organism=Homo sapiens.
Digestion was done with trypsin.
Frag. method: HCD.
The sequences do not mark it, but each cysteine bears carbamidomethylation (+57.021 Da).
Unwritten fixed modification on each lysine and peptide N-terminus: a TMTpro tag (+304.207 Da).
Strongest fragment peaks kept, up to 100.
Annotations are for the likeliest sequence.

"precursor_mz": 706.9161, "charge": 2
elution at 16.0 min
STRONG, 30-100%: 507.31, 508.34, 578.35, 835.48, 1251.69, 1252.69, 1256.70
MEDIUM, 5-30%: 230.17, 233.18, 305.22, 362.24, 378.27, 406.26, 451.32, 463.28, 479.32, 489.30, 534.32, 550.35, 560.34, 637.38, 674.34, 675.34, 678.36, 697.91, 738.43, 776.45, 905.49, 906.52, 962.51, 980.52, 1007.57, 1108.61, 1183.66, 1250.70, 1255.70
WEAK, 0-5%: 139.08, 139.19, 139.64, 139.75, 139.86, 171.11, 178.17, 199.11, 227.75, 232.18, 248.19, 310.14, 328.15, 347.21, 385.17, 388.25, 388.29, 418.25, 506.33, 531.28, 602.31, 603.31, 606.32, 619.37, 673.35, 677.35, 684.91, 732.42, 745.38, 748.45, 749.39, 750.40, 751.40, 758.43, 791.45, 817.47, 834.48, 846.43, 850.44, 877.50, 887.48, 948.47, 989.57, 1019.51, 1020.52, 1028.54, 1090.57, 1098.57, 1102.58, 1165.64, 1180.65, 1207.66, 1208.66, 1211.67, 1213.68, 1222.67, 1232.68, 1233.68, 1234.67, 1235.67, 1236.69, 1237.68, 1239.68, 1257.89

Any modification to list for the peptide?
Modifications to report: none.

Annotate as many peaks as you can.
y5 835.48, b3 578.35, b2 507.31, y2 508.34, b1 406.26, y6 906.52, a3 550.35, b6 905.49, y7 1007.57, whole tag 305.22, y3 637.38, b3-H2O 560.34, y1 451.32, y4 738.43, b5 776.45, b2-H2O 489.30, a1 378.27, b7 962.51, a2 479.32, precursor-H2O²⁺ 697.91, y5-H2O 817.47, a6 877.50, b6-H2O 887.48, int. PTE 328.15, y3-H2O 619.37, a5 748.45, y7-H2O 989.57, int. PT 199.11, int. PTE-H2O 310.14, int. PT-CO 171.11, y5²⁺ 418.25, int. PTEG 385.17, b5-H2O 758.43

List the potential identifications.
TTAPTEGK, confident